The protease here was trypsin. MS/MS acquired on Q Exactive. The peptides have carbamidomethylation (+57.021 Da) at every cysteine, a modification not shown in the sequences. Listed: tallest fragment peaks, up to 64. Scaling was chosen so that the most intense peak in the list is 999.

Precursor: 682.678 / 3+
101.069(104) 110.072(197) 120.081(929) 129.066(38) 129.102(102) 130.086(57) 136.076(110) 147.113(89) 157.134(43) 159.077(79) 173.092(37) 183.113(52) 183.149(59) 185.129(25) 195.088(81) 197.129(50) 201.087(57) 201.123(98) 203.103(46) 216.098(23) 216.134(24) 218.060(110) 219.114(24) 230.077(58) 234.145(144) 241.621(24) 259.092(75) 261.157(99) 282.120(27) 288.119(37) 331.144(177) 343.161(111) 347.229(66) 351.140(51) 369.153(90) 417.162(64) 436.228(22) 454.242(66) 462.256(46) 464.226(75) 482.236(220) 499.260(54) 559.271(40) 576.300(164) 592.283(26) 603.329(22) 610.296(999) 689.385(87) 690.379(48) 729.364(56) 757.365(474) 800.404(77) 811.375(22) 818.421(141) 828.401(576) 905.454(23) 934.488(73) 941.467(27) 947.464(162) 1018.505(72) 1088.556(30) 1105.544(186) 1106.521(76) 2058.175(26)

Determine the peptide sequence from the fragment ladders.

The precursor is at m/z 682.678, its charge is 3+, and its neutral mass is 2045.012 Da.

The y ions, taken from the C-terminus, build up from water plus a proton (19.018):
y1 147.113: +128.095 = K
y2 234.145: +87.032 = S
y3 347.229: +113.084 = L/I
y4 462.256: +115.027 = D
y5 576.300: +114.044 = N
y6 689.385: +113.085 = L/I
y7 818.421: +129.036 = E
y8 947.464: +129.043 = E
y9 1018.505: +71.041 = A
y10 1105.544: +87.039 = S
From the last y ion to the whole peptide (MH+): 940.48 = an unassigned stretch

The b series is read from the N-terminus and starts from a proton (1.007):
b2 195.088: +194.081 = a gap consistent with G + H
b3 282.120: +87.032 = S
b4 369.153: +87.033 = S
b5 482.236: +113.083 = L/I
b6 610.296: +128.060 = Q
b7 757.365: +147.069 = F
b8 828.401: +71.036 = A

Across the two ladders, b 828.401 to the complement of y 1105.544: 113.08 = L/I

Combined: [194.081 Da]SSLQFALSAEELNDLSK. These steps give only the mass of each gap. Mass does not tell L from I, so L stands for either.

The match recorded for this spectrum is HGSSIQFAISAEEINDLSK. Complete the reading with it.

HG accounts for the 194.081 gap (calc. 194.080).
The whole peptide comes to 2045.007 Da, against 2045.012 measured.

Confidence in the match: 0.99
What each peak is: 110.072 (imm(H)); 120.081 (imm(F)); 129.102 (y1-H2O); 130.086 (y1-NH3); 147.113 (y1); 157.134 (AI-CO internal); 159.077 (SA internal); 173.092 (AE-CO internal); 183.113 (SI-H2O internal); 185.129 (AI internal); 195.088 (b2); 201.087 (AE internal); 201.123 (SI internal); 216.134 (y2-H2O); 219.114 (FA internal); 230.077 (ND internal); 234.145 (y2); 241.621 (b5++); 259.092 (EE internal); 282.120 (b3); 288.119 (SAE internal); 343.161 (IND internal); 347.229 (y3); 351.140 (b4-H2O); 369.153 (b4); 417.162 (SAEE internal); 454.242 (a5); 462.256 (y4); 464.226 (b5-H2O); 482.236 (b5); 559.271 (y5-NH3); 576.300 (y5); 592.283 (b6-H2O); 610.296 (b6); 689.385 (y6); 729.364 (a7); 757.365 (b7); 800.404 (y7-H2O); 811.375 (b8-NH3); 818.421 (y7); 828.401 (b8); 947.464 (y8); 1018.505 (y9); 1105.544 (y10)